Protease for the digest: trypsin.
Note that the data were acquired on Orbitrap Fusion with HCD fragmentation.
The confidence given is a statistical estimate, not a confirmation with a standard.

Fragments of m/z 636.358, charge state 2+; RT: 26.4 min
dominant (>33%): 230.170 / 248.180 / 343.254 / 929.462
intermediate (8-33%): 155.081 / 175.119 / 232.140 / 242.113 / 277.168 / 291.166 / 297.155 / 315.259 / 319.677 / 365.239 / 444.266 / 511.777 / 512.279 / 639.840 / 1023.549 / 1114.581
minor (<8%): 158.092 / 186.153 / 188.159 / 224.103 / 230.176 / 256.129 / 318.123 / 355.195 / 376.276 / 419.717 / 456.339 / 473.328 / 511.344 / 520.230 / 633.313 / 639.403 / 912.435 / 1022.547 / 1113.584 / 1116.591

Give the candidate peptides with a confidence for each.
  [TMT6plex]-LPAQLGQC[Carbamidomethyl]R 99%

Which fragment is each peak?
158.092 y1-NH3
175.119 y1
230.170 intact tag
297.155 PAQ internal
315.259 a1
318.123 y2-NH3
343.254 b1
511.344 b3
520.230 y4
633.313 y5
639.403 b4
912.435 y8-NH3
929.462 y8

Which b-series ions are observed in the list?
b1, b3 and b4.

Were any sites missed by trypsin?
The peptide contains none.

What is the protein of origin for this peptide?
Volume-regulated anion channel subunit LRRC8D (Lrrc8d, Q5U308), residues 813 to 821.